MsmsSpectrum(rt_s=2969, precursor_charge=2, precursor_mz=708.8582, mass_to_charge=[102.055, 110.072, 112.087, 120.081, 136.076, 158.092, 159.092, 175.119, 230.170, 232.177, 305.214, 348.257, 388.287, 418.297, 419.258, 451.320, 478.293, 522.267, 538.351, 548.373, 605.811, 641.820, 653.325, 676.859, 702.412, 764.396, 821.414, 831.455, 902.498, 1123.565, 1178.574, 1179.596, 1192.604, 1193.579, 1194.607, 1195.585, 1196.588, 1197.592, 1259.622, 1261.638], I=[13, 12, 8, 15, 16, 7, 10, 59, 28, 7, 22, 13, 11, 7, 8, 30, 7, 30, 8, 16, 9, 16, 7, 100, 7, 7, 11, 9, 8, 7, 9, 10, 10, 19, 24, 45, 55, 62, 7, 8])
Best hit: [+304.2071]-NSM[+15.9949]LEAFER, confident, 99%
PTMs: a TMTpro tag on the N-terminus and oxidation on M3
Mass error: -1.5 ppm
Matched intensity: 39%
Backbone bonds with an ion: 4 of 8
Neutral mass: 1415.702 Da
Explained peaks: 102.06 -> immonium E | 112.09 -> immonium R-NH3 | 120.08 -> immonium F | 158.09 -> y_1-NH3 | 175.12 -> y_1 | 305.21 -> intact tag | 419.26 -> b_1 | 478.29 -> a_2 | 522.27 -> y_4 | 653.33 -> b_3 | 676.86 -> precursor-CH4SO^2+ | 702.41 -> b_4-CH4SO | 764.40 -> y_6 | 831.46 -> b_5-CH4SO

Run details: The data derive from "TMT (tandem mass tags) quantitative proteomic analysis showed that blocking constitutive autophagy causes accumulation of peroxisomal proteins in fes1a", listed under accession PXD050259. The material is from Arabidopsis thaliana. Conditions of this sample: material: seedlings; medium: MS solid medium. Protease: trypsin. Acquired on Q Exactive HF with HCD.